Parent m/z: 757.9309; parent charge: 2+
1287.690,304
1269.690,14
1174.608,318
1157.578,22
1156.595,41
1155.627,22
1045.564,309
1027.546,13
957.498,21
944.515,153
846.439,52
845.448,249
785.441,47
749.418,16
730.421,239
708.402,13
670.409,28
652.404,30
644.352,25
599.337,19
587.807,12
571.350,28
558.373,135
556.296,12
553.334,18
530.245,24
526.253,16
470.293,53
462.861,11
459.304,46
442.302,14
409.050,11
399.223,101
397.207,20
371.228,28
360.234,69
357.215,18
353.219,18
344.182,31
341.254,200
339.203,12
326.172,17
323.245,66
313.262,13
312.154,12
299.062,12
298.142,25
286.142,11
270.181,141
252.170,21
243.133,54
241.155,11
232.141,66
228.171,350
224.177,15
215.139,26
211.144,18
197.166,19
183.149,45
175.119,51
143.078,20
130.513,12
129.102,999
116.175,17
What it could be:
  VKIETVDGDVVKGR	99%
Modifications: none; Theoretical neutral mass: 1513.8464 Da; Mass error: +0.6 ppm; Intensity explained: 66%; Protein match: Uncharacterized protein (LtaPh_2005600, A0A640KEI6); Location: 37-50; Residues the ladder does not order: G8-D9
Labelled peaks:
y1+: 175.12
y2+: 232.14
y3+: 360.23
y4+: 459.30
y5+: 558.37
y7+: 730.42
y8+: 845.45
y9+: 944.52
y10+: 1045.56
y11+: 1174.61
y11++: 587.81
y12+: 1287.69
y12++: 644.35
y13++: 708.40
b2+: 228.17
b3+: 341.25
b4+: 470.29
b5+: 571.35
b6+: 670.41
b7+: 785.44
b9+: 957.50
b11+: 1155.63
y10-H2O+: 1027.55
y11-H2O+: 1156.60
y11-NH3+: 1157.58
y12-H2O+: 1269.69
b2-NH3+: 211.14
b3-H2O+: 323.25
b5-H2O+: 553.33
b6-H2O+: 652.40
a3+: 313.26
a4+: 442.30
parent-NH3++: 749.42
IE-CO internal: 215.14
IE internal: 243.13
IET-H2O internal: 326.17
IET internal: 344.18
KIE-H2O internal: 353.22
KIE internal: 371.23

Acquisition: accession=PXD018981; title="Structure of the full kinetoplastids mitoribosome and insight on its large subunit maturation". Organisms in this study: Leishmania tarentolae and Trypanosoma cruzi cruzi. Cleavage enzyme: trypsin. Peptides were fragmented with HCD and the spectra were recorded on Q Exactive.